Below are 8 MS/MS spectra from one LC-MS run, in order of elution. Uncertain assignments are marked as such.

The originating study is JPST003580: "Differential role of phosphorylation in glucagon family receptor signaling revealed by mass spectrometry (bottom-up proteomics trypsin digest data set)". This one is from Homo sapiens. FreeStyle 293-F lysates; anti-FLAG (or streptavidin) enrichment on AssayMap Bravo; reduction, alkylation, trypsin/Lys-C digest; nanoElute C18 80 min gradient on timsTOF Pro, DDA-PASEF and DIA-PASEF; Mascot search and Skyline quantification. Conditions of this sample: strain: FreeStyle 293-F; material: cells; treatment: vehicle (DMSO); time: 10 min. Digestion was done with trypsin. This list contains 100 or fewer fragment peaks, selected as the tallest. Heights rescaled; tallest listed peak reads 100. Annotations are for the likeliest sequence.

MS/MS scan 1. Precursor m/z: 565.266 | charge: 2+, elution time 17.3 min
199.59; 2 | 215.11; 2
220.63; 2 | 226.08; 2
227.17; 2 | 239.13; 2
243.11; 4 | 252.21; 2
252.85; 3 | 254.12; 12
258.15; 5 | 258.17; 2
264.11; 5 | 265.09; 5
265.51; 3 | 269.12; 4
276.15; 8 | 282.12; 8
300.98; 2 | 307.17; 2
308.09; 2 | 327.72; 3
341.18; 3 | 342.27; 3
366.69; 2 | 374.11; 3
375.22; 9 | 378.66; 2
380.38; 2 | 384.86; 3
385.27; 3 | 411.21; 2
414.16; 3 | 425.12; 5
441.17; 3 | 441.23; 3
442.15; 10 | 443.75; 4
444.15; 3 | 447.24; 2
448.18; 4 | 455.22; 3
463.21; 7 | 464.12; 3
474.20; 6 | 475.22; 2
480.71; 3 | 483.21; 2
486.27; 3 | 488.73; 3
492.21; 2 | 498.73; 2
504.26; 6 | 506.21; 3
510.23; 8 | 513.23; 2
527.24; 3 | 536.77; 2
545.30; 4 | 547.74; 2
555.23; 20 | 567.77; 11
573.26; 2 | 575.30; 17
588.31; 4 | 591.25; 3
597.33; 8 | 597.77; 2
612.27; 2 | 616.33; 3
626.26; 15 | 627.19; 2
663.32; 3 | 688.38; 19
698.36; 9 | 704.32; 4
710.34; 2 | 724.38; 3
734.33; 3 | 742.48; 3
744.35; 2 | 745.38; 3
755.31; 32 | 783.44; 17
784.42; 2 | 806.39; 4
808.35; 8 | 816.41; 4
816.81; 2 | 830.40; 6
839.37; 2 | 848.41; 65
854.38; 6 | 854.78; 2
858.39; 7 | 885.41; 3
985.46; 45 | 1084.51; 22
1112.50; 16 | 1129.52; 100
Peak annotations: 1129.52 [precursor], 848.41 [y7], 985.46 [y8], 555.23 [b5], 688.38 [y6], 575.30 [y5], 254.12 [a3], 442.15 [b4], 282.12 [b3], 830.40 [y7-H2O], 264.11 [b3-H2O]
Best match: GSHC(cam)LEVTVQ
Match confidence: likely

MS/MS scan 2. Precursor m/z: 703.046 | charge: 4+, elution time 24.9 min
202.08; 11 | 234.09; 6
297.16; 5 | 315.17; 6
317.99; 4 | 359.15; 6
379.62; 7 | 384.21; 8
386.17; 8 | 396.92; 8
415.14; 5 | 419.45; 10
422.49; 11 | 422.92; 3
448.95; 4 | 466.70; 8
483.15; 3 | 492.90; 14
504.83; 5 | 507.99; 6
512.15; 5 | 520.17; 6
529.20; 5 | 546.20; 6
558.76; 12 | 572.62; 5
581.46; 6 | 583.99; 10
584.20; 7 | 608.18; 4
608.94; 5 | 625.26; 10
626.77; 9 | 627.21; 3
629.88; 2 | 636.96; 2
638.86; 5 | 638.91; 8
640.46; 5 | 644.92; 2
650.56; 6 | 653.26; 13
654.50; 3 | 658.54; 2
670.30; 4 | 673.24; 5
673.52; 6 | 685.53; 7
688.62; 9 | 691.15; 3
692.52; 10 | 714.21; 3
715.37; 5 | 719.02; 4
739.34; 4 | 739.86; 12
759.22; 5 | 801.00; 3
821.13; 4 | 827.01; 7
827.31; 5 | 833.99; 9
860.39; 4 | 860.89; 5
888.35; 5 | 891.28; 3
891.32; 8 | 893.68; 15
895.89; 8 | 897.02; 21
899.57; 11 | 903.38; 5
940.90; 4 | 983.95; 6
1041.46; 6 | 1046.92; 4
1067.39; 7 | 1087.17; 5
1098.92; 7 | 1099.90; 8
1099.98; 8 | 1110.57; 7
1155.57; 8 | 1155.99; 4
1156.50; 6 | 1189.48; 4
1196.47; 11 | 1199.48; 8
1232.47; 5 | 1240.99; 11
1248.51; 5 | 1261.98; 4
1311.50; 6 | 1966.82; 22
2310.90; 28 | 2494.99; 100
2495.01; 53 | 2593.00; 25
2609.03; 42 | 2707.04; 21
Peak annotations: 2495.01 [y20], 2609.03 [y21], 2310.90 [y18], 1966.82 [y15], 1199.48 [y19^2], 315.17 [b3], 888.35 [b22^3], 297.16 [b3-H2O], 860.89 [y13^2 isotope], 1155.99 [y18^2], 860.39 [y13^2]
Best match: ISNPSDDNSC(cam)EDLEEERREEEEK
Match confidence: probable
Calculated mass: 2808.1628 Da
Share of listed intensity explained: 20%
Protein match: Protein-L-isoaspartate O-methyltransferase domain-containing protein 2 (PCMTD2, Q9NV79)
Taxon: Homo sapiens
Order not fixed by the main ion series: I1-S2, D6-N8, S9-C10, E11-E22

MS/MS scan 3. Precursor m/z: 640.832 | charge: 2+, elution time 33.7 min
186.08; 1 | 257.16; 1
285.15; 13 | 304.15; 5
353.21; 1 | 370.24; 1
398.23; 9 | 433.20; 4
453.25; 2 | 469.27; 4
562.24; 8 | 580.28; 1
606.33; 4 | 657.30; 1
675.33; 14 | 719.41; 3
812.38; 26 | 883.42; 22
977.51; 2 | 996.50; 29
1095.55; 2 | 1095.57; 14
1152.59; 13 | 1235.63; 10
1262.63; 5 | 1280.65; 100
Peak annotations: no assignments
Best match: none found

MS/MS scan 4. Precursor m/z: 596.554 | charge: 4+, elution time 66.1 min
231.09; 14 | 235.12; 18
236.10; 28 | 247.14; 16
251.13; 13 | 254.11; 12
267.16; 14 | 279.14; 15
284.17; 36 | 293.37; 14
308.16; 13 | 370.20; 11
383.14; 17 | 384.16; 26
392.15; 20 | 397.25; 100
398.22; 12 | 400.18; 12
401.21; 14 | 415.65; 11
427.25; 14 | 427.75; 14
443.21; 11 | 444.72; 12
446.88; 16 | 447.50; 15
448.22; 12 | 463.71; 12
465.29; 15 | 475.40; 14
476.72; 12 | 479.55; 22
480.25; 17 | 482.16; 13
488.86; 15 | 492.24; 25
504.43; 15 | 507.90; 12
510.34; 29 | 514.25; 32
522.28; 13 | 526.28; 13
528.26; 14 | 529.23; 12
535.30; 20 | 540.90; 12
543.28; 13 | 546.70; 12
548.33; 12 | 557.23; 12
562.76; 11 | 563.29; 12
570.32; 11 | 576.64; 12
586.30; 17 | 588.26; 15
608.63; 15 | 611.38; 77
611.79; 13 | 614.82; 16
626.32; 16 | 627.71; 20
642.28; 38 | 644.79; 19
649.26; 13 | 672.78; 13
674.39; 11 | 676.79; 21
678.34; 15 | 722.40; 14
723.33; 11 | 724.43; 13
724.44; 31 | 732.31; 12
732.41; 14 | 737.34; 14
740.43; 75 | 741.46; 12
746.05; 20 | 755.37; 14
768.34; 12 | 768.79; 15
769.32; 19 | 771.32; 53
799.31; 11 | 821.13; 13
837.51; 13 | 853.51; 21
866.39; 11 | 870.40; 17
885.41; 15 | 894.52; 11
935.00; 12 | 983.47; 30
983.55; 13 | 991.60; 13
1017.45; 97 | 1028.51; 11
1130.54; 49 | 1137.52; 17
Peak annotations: 397.25 [y3], 1017.45 [b8], 611.38 [y5], 740.43 [y6], 1130.54 [b9], 284.17 [y2], 514.25 [internal-PSSEL], 510.34 [y4], 853.51 [y7], 535.30 [y9^2], 746.05 [y19^3], 870.40 [b7-H2O], 626.32 [b5], 247.14 [b2], 722.40 [y6-H2O], 755.37 [b6-H2O], 427.25 [y7^2], 526.28 [y9-H2O^2], 444.72 [b7^2], 398.22 [internal-LHF]
Best match: FVELHFDELPSSELETILHK
Match confidence: confident
Calculated mass: 2382.2107 Da
Share of listed intensity explained: 36%
Protein match: Midasin (MDN1, Q9NU22)
Taxon: Homo sapiens
Order not fixed by the main ion series: E3-H5, F6-D7, P10-S11, S12-E13, H19-K20

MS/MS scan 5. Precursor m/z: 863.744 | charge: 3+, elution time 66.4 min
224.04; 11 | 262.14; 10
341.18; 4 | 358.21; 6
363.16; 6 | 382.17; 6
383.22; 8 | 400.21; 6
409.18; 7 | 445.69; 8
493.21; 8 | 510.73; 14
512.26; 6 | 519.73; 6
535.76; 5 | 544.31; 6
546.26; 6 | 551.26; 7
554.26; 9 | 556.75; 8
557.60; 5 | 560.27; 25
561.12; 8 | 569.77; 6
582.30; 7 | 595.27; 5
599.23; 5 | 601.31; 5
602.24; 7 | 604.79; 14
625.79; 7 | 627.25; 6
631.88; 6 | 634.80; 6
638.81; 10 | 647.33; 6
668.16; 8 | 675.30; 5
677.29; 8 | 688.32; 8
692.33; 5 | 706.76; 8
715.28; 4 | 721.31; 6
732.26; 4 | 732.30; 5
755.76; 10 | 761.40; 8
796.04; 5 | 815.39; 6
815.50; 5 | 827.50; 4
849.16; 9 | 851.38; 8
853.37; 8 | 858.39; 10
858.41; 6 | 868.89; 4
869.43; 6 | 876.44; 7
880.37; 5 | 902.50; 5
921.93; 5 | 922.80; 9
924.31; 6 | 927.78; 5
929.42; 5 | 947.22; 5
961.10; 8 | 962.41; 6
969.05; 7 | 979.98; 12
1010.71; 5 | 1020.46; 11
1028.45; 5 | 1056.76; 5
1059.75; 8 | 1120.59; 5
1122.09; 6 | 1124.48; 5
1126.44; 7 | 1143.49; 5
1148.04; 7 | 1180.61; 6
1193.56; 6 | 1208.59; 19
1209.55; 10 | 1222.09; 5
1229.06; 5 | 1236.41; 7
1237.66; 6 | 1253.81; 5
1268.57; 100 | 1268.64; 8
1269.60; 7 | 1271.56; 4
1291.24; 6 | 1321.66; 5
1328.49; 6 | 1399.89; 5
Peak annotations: 1268.57 [y9], 560.27 [b10-H2O^2], 1208.59 [b11], 604.79 [b11^2], 510.73 [b9-H2O^2], 1020.46 [b9-H2O], 262.14 [y2], 876.44 [y14^2], 625.79 [y9-H2O^2], 519.73 [b9^2], 634.80 [y9^2], 1222.09 [b20^2], 1321.66 [b12], 675.30 [y5]
Best match: KYSNEDTLSVALPYFWEHFDK
Match confidence: probable
Calculated mass: 2588.2224 Da
Share of listed intensity explained: 30%
Protein match: Elongation factor 1-gamma (EEF1G, P26641)
Taxon: Homo sapiens
Order not fixed by the main ion series: K1-T7, L8-S9, V10-A11, P13-W16, E17-F19

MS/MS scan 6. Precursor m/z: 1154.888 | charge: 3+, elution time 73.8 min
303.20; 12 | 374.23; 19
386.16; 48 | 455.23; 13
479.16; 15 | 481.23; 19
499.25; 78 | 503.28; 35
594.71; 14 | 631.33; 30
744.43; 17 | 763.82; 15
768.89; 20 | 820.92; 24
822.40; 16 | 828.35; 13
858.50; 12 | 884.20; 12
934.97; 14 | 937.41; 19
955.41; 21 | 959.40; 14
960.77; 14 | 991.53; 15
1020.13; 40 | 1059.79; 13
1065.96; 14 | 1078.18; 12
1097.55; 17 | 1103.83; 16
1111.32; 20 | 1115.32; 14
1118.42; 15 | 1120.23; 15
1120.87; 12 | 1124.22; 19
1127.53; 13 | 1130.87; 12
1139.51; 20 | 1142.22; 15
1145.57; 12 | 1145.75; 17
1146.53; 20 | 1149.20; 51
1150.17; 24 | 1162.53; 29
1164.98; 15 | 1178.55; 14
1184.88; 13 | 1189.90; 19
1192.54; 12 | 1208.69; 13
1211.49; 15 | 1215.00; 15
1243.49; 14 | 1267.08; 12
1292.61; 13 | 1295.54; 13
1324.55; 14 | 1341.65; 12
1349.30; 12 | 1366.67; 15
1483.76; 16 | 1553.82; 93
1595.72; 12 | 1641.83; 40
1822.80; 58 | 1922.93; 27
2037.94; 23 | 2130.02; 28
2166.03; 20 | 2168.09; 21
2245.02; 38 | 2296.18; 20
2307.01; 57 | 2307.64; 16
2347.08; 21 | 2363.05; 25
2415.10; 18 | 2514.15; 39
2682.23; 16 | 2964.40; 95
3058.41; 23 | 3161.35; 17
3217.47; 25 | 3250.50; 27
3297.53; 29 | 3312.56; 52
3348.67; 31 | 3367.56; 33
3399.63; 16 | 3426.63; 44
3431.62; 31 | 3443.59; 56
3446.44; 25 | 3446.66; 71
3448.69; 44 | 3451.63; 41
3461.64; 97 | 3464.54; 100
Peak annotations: 2964.40 [y26], 1553.82 [y14], 499.25 [b5], 1822.80 [b16], 1149.20 [precursor-NH3^3], 386.16 [b4], 503.28 [y5], 631.33 [y6], 2363.05 [b21], 820.92 [y15^2], 2168.09 [y19], 768.89 [y14-NH3^2], 2296.18 [y20], 937.41 [b9], 374.23 [y4], 744.43 [y7], 822.40 [b8], 991.53 [y18^2], 934.97 [y17^2], 1295.54 [b12], 303.20 [y3]
Best match: EAANLPPEDDDQWLDLSPDQLDQLLQEAVGK
Match confidence: confident
Calculated mass: 3461.6474 Da
Share of listed intensity explained: 28%
Protein match: Protein ecdysoneless homolog (ECD, O95905)
Taxon: Homo sapiens
Order not fixed by the main ion series: E1-N4, P6-E8, D15-L16, P18-L21, D22-L24, V29-K31

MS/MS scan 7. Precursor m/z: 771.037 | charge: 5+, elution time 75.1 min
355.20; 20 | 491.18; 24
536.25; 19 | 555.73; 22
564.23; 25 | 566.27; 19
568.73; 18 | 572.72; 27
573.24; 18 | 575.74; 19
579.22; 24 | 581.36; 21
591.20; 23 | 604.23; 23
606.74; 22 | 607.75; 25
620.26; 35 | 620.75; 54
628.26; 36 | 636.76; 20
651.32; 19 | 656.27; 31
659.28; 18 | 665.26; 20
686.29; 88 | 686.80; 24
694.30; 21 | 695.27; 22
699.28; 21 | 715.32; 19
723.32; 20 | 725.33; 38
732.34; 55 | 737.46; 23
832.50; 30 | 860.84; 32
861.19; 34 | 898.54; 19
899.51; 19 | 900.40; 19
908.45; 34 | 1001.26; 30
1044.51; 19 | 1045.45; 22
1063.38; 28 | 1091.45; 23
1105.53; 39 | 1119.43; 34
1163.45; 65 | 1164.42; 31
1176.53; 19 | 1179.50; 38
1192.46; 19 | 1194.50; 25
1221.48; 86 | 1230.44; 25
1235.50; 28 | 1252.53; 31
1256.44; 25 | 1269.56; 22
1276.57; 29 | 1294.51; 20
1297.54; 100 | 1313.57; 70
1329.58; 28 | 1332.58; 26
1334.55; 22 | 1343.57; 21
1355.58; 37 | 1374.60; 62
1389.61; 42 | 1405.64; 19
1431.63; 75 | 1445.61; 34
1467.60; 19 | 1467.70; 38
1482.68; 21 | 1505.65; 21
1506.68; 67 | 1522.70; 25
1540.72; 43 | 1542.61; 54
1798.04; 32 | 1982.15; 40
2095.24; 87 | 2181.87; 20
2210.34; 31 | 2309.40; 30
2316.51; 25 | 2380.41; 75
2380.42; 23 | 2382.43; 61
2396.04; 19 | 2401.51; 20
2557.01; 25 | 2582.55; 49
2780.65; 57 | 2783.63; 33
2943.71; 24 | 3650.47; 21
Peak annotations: 2095.24 [y17], 2780.65 [y24], 1982.15 [y16], 908.45 [b8], 860.84 [y22^3], 1798.04 [y14], 2309.40 [y19], 2943.71 [y25], 2380.42 [y20], 651.32 [b5], 898.54 [y23^3], 899.51 [y14^2], 573.24 [y4]
Best match: LQVM(ox)YTVGYSLSLATLLLALLILSLFRRLHC(cam)TR
Match confidence: probable
Calculated mass: 3850.1729 Da
Share of listed intensity explained: 13%
Protein match: Gastric inhibitory polypeptide receptor (GIPR, P48546)
Taxon: Homo sapiens
Order not fixed by the main ion series: L1-Y5, T6-G8, S12-L13, T15-L16, L18-A19, L20-L29, H30-R33

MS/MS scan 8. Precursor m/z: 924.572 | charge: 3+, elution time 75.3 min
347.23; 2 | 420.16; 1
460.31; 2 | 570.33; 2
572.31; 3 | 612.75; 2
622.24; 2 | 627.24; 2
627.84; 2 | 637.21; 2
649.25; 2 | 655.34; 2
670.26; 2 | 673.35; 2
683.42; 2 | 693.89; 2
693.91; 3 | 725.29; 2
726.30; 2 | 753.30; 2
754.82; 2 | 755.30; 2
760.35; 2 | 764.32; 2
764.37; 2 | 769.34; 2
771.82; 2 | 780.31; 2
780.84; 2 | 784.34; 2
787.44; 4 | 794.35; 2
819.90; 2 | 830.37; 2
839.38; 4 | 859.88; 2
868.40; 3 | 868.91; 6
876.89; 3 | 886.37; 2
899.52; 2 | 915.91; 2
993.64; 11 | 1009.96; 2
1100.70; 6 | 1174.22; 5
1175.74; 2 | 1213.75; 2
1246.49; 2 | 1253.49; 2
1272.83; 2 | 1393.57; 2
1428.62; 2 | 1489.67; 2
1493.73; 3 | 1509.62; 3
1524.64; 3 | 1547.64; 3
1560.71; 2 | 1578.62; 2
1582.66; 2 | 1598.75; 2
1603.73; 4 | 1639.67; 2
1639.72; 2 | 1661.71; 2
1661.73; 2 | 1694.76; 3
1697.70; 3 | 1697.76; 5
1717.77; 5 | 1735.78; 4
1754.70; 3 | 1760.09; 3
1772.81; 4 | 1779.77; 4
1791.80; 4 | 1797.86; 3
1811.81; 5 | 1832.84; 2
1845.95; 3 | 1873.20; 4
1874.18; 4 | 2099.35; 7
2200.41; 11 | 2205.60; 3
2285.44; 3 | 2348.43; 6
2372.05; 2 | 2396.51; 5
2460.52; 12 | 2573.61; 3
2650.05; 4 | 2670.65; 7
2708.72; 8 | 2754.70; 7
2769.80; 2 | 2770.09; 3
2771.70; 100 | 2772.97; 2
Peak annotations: 2771.70 [precursor], 2460.52 [y21], 993.64 [y17^2], 2200.41 [y19], 2099.35 [y18], 2670.65 [y23], 1100.70 [y19^2], 1174.22 [y20^2], 2396.51 [y21-CH4SO], 1873.20 [y16], 1760.09 [y15], 572.31 [b5], 2573.61 [y22], 460.31 [y4], 1272.83 [y11], 655.34 [b6-H2O], 673.35 [b6], 899.52 [b8], 347.23 [y3]
Best match: TPILM(ox)TILINFLIFIRILGILLSK
Match confidence: confident
Calculated mass: 2770.7162 Da
Share of listed intensity explained: 46%
Protein match: Gastric inhibitory polypeptide receptor (GIPR, P48546)
Taxon: Homo sapiens
Order not fixed by the main ion series: N10-I13, F14-I20, L22-K24